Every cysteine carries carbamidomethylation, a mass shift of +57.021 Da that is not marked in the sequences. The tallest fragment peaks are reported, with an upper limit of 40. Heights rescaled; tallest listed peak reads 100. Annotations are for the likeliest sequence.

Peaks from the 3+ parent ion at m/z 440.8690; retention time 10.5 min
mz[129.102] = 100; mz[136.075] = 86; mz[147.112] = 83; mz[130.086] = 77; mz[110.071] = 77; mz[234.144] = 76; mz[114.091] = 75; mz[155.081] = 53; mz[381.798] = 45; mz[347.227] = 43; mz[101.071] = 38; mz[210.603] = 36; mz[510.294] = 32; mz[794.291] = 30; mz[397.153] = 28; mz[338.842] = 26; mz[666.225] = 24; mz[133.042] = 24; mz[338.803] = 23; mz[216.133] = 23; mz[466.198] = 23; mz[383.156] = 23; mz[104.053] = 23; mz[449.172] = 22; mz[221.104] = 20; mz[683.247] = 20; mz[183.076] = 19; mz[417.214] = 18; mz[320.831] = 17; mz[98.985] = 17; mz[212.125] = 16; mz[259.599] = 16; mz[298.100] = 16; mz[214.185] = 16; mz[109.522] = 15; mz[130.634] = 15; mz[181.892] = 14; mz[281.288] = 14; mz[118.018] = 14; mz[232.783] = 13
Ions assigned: 147.112 is y1 +K, 234.144 is y2 +S, 347.227 is y3 +L, 510.294 is y4 +Y, 466.198 is b4, 683.247 is b6 +CG, 129.102 is y1-H2O, 130.086 is y1-NH3, 216.133 is y2-H2O, 183.076 is b2-NH3, 449.172 is b4-NH3, 666.225 is b6-NH3, 794.291 is b7-NH3, 397.153 is b7-H2O²⁺, 101.071 is a1, 110.071 is imm(H), 133.042 is imm(C(cam)), 136.075 is imm(Y)
Putative peptide: QAEHCGQYLSK
Probability: 0.99
PTMs: only the fixed ones
Molecular formula: C55H85N17O19S
Theoretical neutral mass: 1319.5928 Da
Precursor mass error: -5.8 ppm
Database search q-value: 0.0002
Source protein: Single-stranded DNA-binding protein (ssb, A0A0K2G806)
Location: 60-70
Measured neutral mass: 1319.585 Da
Order not fixed by the main ion series: Q1-H4, C5-G6

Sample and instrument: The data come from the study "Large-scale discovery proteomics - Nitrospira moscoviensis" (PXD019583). Sample species: Nitrospira moscoviensis. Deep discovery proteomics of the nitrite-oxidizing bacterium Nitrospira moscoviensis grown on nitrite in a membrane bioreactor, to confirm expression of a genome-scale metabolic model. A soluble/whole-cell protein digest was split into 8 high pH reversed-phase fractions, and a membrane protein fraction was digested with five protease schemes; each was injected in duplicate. Digested with trypsin. Spectrometer: Q Exactive.